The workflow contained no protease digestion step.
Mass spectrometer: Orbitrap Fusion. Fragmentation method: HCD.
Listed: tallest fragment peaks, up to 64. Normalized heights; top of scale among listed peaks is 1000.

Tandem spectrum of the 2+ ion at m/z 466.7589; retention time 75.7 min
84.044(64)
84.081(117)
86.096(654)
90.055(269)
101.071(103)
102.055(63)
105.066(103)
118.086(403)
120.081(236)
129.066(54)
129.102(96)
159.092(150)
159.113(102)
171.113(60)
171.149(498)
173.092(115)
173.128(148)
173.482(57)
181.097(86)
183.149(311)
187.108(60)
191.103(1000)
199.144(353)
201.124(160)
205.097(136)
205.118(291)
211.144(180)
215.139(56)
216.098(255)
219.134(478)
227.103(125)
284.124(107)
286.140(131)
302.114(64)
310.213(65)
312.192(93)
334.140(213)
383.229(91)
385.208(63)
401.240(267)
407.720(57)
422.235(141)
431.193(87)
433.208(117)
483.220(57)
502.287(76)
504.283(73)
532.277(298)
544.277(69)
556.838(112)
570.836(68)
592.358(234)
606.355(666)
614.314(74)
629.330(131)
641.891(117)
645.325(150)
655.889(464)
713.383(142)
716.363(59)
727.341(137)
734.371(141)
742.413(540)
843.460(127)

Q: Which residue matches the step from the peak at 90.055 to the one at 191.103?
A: That is a gap of 101.048, so it matches threonine (T) (residue mass 101.048).

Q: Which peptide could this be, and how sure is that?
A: VVFGEPITA 99%

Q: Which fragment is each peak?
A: {"84.044": "imm(E-H2O)", "86.096": "imm(L/I)", "90.055": "y1+", "102.055": "imm(E)", "120.081": "imm(F)", "171.149": "a2+", "173.092": "y2-H2O+", "191.103": "y2+", "199.144": "b2+", "284.124": "int. GEP", "312.192": "int. PIT", "334.140": "int. FGE", "383.229": "y4-H2O+", "401.240": "y4+", "431.193": "int. FGEP", "433.208": "int. VFGE", "504.283": "a5+", "532.277": "b5+", "629.330": "b6+", "716.363": "y7-H2O+", "734.371": "y7+", "742.413": "b7+", "843.460": "b8+"}

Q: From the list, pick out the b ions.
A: b2, b5, b6, b7 and b8.